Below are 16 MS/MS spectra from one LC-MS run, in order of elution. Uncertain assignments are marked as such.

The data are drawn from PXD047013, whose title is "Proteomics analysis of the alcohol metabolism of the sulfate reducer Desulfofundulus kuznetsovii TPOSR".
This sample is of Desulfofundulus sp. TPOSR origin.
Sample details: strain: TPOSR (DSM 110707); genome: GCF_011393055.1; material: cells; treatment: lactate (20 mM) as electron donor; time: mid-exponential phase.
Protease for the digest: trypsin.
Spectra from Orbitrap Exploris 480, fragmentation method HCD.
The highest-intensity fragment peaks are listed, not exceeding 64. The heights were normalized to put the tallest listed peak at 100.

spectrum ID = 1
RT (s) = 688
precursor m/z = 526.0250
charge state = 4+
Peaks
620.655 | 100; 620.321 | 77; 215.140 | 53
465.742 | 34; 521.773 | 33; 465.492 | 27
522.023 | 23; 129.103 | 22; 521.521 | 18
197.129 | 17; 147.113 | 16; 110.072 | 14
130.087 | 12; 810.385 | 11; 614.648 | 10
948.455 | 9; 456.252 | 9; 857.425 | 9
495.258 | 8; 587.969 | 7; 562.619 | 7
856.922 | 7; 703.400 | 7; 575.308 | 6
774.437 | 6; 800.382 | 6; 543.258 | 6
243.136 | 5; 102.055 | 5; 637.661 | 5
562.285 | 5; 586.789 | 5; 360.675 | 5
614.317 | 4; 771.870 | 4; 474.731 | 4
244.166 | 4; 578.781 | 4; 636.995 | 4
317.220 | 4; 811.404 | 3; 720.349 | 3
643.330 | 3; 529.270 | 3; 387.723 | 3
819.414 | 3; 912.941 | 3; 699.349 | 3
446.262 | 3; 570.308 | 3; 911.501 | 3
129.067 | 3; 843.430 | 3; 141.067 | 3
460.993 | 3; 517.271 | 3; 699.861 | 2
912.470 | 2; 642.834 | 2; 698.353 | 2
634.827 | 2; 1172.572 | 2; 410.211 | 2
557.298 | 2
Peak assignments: 620.655 is y16(3+) M+1; 620.321 is y16(3+); 215.140 is a2; 465.742 is y16(4+) M+1; 521.773 is p-17(4+); 465.492 is y16(4+); 522.023 is p-17(4+) M+1; 129.103 is y1-18; 521.521 is p-18(4+); 147.113 is y1; 110.072 is immonium H; 130.087 is y1-17; 456.252 is y8(2+); 587.969 is y15(3+); 703.400 is y6; 575.308 is y5; 774.437 is y7; 243.136 is b2; 102.055 is a1; 586.789 is b10-18(2+); 317.220 is y3; 720.349 is int(PARHEE); 387.723 is y7(2+); 819.414 is b14-18(2+); 699.349 is y12(2+); 446.262 is y4; 570.308 is y10(2+); 911.501 is y8; 634.827 is y11(2+); 1172.572 is b10-18; 557.298 is y5-18
Sequence: ELPARHEEVEHAKEEGIK [confident]
Modified residues: none | Chemical formula: C90H145N27O31

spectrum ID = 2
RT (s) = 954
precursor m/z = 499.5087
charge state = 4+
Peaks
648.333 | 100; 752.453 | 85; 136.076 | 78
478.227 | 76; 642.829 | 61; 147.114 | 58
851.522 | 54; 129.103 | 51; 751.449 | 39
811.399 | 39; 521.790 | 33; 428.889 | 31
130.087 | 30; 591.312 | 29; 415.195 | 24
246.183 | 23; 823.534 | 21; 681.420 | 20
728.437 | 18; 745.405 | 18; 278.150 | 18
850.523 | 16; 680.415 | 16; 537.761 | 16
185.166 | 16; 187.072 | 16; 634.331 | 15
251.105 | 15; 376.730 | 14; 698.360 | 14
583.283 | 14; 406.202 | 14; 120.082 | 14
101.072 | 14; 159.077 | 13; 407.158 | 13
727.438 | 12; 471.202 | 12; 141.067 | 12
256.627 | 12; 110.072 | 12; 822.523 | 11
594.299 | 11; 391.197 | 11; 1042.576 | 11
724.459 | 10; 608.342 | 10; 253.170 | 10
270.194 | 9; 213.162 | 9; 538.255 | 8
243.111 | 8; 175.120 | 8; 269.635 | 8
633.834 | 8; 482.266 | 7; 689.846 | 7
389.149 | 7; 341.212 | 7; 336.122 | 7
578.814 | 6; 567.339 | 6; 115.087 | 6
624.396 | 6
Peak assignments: 147.114 is y1; 129.103 is y1-18; 521.790 is y9(2+); 428.889 is y11(3+); 130.087 is y1-17; 591.312 is y5-17; 415.195 is b4; 246.183 is y2; 745.405 is y6; 634.331 is y11-17(2+); 698.360 is y12-17(2+); 583.283 is b6; 120.082 is immonium F; 101.072 is immonium Q; 256.627 is b5(2+); 110.072 is immonium H; 1042.576 is y9; 608.342 is y5; 633.834 is y11-18(2+); 578.814 is y10(2+)
Sequence: GKNDPAQQNPSIHTNFVK [confident]
Modified residues: none | Chemical formula: C86H135N27O28

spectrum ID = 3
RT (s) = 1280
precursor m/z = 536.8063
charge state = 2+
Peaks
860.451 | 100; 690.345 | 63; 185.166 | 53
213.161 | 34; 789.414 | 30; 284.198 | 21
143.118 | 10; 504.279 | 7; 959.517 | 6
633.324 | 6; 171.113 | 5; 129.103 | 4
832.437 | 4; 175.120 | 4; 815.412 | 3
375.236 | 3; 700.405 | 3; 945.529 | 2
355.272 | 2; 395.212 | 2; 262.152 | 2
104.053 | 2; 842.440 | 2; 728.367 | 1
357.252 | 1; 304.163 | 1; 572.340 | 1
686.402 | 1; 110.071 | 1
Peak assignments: 860.451 is y8; 690.345 is y6; 185.166 is a2; 213.161 is b2; 789.414 is y7; 284.198 is b3; 143.118 is int(VA-28); 504.279 is y4; 959.517 is y9; 633.324 is y5; 171.113 is int(VA); 175.120 is y1; 375.236 is y3; 395.212 is y7(2+); 262.152 is y2; 842.440 is y8-18
Sequence: LVAVGEEISR [confident]
Modified residues: none | Chemical formula: C46H81N13O16

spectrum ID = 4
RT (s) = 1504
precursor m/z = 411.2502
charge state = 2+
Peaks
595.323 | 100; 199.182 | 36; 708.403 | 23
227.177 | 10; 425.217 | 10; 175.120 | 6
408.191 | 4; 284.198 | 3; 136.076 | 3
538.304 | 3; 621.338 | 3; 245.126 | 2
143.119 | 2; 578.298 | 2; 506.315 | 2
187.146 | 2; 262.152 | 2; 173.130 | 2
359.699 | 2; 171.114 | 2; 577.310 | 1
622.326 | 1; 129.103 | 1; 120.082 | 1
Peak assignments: 595.323 is y5; 199.182 is a2; 708.403 is y6; 227.177 is b2; 425.217 is y3; 175.120 is y1; 408.191 is y3-17; 284.198 is b3; 136.076 is immonium Y; 538.304 is y4; 245.126 is y2-17; 143.119 is int(LG-28); 578.298 is y5-17; 262.152 is y2; 171.114 is int(LG); 577.310 is y5-18
Sequence: LLGIYSR [confident]
Modified residues: none | Chemical formula: C38H64N10O10

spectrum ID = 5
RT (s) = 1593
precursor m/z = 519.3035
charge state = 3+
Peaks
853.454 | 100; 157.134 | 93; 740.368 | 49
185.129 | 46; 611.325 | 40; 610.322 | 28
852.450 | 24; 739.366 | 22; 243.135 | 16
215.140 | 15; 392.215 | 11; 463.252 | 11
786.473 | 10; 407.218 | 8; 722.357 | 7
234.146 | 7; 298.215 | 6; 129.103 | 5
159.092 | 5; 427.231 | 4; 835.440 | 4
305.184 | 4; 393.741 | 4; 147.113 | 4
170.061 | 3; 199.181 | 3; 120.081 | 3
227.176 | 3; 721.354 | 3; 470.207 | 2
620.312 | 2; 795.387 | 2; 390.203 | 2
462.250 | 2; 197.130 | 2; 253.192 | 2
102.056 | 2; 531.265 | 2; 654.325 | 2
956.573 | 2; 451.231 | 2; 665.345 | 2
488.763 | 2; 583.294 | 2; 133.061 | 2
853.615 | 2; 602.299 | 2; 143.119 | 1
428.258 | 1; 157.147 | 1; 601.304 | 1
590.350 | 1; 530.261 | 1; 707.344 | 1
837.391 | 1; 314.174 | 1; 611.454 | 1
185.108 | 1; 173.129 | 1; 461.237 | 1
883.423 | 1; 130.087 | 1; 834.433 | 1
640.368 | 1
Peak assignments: 786.473 is y7; 129.103 is y1-18; 159.092 is immonium W; 393.741 is y7(2+); 147.113 is y1; 462.250 is y4; 956.573 is y9; 590.350 is y5; 130.087 is y1-17
Sequence: WGAATLAVPVKDTVK [probable]
Modified residues: none | Chemical formula: C72H118N18O20
Likely co-fragmented peptide: AILEFASASK, charge 2, m/z 518.79; its peaks: 185.129 is b2; 234.146 is y2; 298.215 is b3; 305.184 is y3; 392.215 is y4; 463.252 is y5; 610.322 is y6; 739.366 is y7; 852.450 is y8

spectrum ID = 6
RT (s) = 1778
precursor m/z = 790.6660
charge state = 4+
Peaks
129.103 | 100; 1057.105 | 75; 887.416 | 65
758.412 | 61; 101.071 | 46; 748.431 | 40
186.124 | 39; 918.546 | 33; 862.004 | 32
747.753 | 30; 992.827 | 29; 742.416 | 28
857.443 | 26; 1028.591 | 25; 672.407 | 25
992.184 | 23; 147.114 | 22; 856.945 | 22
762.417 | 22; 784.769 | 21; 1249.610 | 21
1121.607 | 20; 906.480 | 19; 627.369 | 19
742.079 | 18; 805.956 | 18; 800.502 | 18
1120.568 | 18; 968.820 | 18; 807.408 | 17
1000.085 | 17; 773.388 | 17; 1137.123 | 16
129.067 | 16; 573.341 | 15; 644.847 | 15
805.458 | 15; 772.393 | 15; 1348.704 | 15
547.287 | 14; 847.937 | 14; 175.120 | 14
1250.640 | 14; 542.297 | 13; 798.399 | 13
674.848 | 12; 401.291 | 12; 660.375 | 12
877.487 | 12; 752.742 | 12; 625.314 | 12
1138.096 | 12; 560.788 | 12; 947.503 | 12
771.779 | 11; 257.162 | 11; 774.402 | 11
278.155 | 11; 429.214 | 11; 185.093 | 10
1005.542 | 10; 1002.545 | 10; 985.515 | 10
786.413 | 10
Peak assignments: 129.103 is y1-18; 887.416 is b9; 758.412 is y20(3+); 101.071 is immonium Q; 748.431 is y6; 186.124 is b2; 857.443 is b17(2+) M+1; 992.184 is y27(3+); 147.114 is y1; 856.945 is b17(2+); 1249.610 is y10; 906.480 is b18(2+); 1120.568 is y9; 807.408 is b16(2+); 1137.123 is y20(2+); 129.067 is int(AG); 772.393 is b8; 1348.704 is y11; 847.937 is b17-18(2+); 1250.640 is y22-17(2+); 542.297 is b6; 798.399 is b16-18(2+); 674.848 is y11(2+); 877.487 is y7; 625.314 is y10(2+); 560.788 is y9(2+); 947.503 is b19-17(2+); 257.162 is b3; 278.155 is y2; 429.214 is b5; 1005.542 is y8; 1002.545 is y17(2+); 786.413 is p-17(4+)
Sequence: GKAGDITEDPATKDLTVVVEDQETQKLMK [probable]
Modified residues: none | Chemical formula: C134H227N35O50S

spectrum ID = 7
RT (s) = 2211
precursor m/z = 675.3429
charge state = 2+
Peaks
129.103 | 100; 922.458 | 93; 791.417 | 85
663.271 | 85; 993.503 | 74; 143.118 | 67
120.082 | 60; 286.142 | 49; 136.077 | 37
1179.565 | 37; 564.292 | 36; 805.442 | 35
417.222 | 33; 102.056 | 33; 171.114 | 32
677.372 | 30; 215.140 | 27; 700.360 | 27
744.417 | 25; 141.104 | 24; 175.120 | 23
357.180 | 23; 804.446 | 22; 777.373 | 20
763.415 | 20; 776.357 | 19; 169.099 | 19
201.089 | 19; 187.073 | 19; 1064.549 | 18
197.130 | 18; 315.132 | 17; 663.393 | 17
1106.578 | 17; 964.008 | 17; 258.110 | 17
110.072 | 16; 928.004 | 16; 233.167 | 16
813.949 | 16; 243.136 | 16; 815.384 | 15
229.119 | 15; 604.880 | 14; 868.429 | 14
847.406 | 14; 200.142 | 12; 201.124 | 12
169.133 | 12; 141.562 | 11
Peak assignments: 922.458 is y8; 791.417 is y7; 993.503 is y9; 143.118 is a2; 120.082 is immonium F; 286.142 is b3; 1179.565 is y11; 564.292 is y5; 417.222 is y4; 171.114 is b2; 677.372 is y6; 175.120 is y1; 357.180 is b4; 187.073 is int(DA); 1064.549 is y10; 258.110 is int(DAA); 229.119 is int(LD); 201.124 is int(LD-28)
Sequence: GLDAAMNLFNAGR [probable]
Modified residues: none | Chemical formula: C57H92N18O18S

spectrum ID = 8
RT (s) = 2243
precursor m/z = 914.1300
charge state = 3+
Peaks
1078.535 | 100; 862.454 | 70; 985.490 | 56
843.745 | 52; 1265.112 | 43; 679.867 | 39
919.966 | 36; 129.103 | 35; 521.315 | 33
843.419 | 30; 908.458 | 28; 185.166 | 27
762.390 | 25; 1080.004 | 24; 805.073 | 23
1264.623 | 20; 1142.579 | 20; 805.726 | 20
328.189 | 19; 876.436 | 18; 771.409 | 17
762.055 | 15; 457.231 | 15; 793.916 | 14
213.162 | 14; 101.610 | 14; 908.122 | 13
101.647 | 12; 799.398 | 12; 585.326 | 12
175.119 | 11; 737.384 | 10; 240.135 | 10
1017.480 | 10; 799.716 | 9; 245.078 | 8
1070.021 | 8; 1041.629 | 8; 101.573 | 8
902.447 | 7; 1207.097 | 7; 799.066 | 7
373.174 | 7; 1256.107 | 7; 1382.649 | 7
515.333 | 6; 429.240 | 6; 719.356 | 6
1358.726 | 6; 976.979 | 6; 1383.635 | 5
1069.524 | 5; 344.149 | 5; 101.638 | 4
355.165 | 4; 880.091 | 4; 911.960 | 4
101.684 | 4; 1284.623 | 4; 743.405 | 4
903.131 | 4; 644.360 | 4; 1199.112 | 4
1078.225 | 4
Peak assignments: 1078.535 is y18(2+); 862.454 is y15(2+); 985.490 is y17(2+); 679.867 is y12(2+); 919.966 is y16(2+); 521.315 is y9(2+); 908.458 is p-17(3+); 185.166 is a2; 805.073 is y20(3+); 1264.623 is y21(2+); 1142.579 is y19(2+); 328.189 is b3; 876.436 is y22(3+); 771.409 is b6; 457.231 is b4; 793.916 is y14(2+); 213.162 is b2; 908.122 is p-18(3+); 585.326 is b5; 175.119 is y1; 737.384 is y13(2+); 1017.480 is b8; 245.078 is int(DE); 1070.021 is y18-17(2+); 1041.629 is y9; 902.447 is b7; 1207.097 is y20(2+); 373.174 is int(DEK); 1256.107 is y21-17(2+); 1382.649 is b11; 515.333 is y5; 429.240 is a4; 1358.726 is y12; 976.979 is y17-17(2+); 1069.524 is y18-18(2+); 344.149 is int(VDE); 355.165 is int(DEK-18)
Sequence: IVDEKWMDHLDAMDQLREGIGLR [confident]
Modified residues: none | Chemical formula: C118H190N34O37S2

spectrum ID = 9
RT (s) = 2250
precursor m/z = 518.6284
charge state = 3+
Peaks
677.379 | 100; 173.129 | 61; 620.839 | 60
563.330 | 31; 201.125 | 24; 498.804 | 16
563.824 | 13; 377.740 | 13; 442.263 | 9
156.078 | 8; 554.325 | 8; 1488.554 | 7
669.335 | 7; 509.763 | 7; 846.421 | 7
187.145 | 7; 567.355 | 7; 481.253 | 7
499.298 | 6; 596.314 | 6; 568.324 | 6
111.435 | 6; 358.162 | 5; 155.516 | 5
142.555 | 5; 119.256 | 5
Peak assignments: 677.379 is y12(2+); 173.129 is a2; 620.839 is y11(2+); 563.330 is y10(2+); 201.125 is b2; 498.804 is y9(2+); 377.740 is y7(2+); 442.263 is y8(2+); 554.325 is y10-18(2+); 358.162 is int(LDE)
Sequence: SLLDEIEGIGPVRR [probable]
Modified residues: none | Chemical formula: C67H116N20O22

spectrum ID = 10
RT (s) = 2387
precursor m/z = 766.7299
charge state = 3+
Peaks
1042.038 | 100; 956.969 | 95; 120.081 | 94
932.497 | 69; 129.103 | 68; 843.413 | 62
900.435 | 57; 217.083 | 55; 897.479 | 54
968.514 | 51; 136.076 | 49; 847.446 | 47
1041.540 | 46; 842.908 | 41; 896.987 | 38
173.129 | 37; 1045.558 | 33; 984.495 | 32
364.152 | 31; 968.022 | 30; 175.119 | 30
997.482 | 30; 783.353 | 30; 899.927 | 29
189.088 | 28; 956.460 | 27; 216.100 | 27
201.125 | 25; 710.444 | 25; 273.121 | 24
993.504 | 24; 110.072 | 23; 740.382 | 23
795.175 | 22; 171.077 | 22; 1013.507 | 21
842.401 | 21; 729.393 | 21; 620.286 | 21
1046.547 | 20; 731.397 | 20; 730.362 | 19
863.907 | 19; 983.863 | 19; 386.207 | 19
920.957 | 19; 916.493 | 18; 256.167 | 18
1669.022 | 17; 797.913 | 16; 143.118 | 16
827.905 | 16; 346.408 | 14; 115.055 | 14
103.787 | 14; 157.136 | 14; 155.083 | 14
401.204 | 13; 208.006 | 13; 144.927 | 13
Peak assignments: 1042.038 is y18(2+) M+1; 120.081 is immonium F; 932.497 is y16(2+); 129.103 is y1-18; 217.083 is b2; 136.076 is immonium Y; 847.446 is y14(2+); 1041.540 is y18(2+); 896.987 is y15(2+); 364.152 is b3; 968.022 is y17(2+); 997.482 is y8; 783.353 is y6; 189.088 is a2; 740.382 is y12(2+); 620.286 is y5; 731.397 is y12-18(2+); 386.207 is y3-18; 797.913 is y13(2+)
Sequence: SEFAAVVDRVQVTIYTDEQK [confident]
Modified residues: none | Chemical formula: C101H160N26O35

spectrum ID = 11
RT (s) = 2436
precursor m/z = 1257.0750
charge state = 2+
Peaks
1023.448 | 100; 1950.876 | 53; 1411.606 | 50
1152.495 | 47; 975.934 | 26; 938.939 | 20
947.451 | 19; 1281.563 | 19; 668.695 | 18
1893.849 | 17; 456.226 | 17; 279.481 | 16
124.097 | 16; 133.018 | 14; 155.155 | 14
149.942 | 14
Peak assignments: 1023.448 is y9; 1950.876 is y18; 1411.606 is y12; 1152.495 is y10; 975.934 is y18(2+); 1893.849 is y17
Sequence: AFTATAGPGNTLMQEPMSMAEAMR [possible]

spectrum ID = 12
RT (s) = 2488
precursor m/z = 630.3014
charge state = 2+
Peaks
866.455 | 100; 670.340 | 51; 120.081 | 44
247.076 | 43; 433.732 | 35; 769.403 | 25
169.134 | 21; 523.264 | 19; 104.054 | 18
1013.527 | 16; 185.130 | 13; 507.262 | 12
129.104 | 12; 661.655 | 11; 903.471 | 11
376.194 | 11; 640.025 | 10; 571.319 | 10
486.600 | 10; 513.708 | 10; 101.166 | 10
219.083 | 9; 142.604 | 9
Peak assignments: 866.455 is y7; 670.340 is y5; 120.081 is immonium F; 247.076 is b2; 433.732 is y7(2+); 769.403 is y6; 523.264 is y4; 104.054 is immonium M; 1013.527 is y8; 507.262 is y8(2+); 376.194 is y3; 219.083 is a2
Sequence: MDFPVFFNSR [confident]
Modified residues: none | Chemical formula: C59H82N14O15S

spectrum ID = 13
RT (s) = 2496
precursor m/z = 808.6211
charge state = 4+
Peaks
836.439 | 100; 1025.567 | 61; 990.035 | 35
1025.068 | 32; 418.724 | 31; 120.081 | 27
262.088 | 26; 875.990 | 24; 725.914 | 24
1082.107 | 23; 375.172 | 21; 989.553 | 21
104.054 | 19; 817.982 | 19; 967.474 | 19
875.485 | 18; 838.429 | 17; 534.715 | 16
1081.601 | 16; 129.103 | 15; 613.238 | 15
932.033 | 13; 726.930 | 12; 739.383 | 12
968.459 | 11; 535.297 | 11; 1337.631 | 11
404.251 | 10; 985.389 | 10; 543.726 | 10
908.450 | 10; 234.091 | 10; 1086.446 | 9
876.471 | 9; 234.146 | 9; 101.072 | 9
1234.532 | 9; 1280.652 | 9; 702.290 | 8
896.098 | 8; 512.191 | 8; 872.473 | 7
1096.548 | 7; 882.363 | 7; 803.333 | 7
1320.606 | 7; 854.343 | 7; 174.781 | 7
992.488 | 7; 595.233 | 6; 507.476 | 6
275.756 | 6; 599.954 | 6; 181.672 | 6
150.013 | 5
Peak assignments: 836.439 is y8; 418.724 is y8(2+); 120.081 is immonium F; 104.054 is immonium M; 967.474 is y9; 534.715 is b11-18(2+); 129.103 is y1-18; 613.238 is b6; 739.383 is y7; 535.297 is y5; 1337.631 is y14; 404.251 is y4; 985.389 is b10; 543.726 is b11(2+); 1086.446 is b11; 234.146 is y2; 101.072 is immonium Q; 702.290 is b14-18(2+); 512.191 is b5; 882.363 is b18-18(2+); 803.333 is b16-18(2+); 1320.606 is y14-17; 854.343 is b9; 595.233 is b6-18
Sequence: EHGGMTPSGMTFSTMAGTIGGGAQMPGFMGISK [probable]
Modified residues: none | Chemical formula: C136H215N37O44S5

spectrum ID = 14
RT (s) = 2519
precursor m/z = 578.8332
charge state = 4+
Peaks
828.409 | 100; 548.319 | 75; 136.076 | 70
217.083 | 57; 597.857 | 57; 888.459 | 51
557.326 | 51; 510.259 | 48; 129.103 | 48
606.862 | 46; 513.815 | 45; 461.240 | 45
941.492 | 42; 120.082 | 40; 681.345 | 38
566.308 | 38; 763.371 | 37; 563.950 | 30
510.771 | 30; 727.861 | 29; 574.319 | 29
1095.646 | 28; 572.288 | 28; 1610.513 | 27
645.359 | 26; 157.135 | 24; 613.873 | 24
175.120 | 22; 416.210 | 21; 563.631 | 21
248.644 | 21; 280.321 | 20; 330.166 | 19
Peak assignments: 548.319 is b10-18(2+); 597.857 is b11-18(2+); 888.459 is y8; 557.326 is b10(2+); 129.103 is y1-18; 606.862 is b11(2+); 513.815 is b9(2+); 461.240 is y4; 120.082 is immonium F; 574.319 is y5; 1095.646 is b10-18; 645.359 is y6
Sequence: RLKPFVADVSVIVNEAIEQGK [probable]
Modified residues: none | Chemical formula: C104H174N28O31
Likely co-fragmented peptide: SEIFDFPFR, charge 2, m/z 579.29; its peaks: 175.120 is y1; 217.083 is b2; 330.166 is b3; 566.308 is y4; 828.409 is y6; 941.492 is y7

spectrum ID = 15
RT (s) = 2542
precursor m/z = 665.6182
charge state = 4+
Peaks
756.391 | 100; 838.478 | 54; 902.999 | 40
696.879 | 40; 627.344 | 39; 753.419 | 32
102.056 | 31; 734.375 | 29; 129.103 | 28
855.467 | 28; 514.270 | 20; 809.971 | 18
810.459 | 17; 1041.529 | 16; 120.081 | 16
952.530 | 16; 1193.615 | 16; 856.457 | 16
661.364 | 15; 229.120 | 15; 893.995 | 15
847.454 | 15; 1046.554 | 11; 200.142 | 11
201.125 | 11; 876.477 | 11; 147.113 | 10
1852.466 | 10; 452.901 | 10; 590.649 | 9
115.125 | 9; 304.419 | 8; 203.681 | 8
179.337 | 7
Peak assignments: 756.391 is b6; 838.478 is y15(2+); 902.999 is y16(2+); 696.879 is y12(2+); 627.344 is b5; 753.419 is y13(2+); 102.056 is immonium E; 734.375 is y6; 129.103 is y1-18; 855.467 is b7; 514.270 is b4; 809.971 is y14(2+); 1041.529 is b9; 120.081 is immonium F; 952.530 is y17(2+); 1193.615 is y10; 661.364 is y11(2+); 229.120 is int(LD); 893.995 is y16-18(2+); 847.454 is y7; 1046.554 is y9; 200.142 is int(AK); 201.125 is int(LS); 147.113 is y1
Sequence: RLDELEVEGLLAKFQALSEENKK [confident]
Modified residues: none | Chemical formula: C117H195N31O39

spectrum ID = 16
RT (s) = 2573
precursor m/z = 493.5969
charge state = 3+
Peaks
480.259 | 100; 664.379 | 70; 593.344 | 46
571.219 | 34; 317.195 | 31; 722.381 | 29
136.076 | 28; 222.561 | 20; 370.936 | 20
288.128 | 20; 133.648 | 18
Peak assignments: 480.259 is y4; 664.379 is y6; 593.344 is y5; 571.219 is b5-18; 317.195 is y3; 136.076 is immonium Y
Sequence: EMAQELLALYAAR [probable]
Modified residues: none | Chemical formula: C65H107N17O20S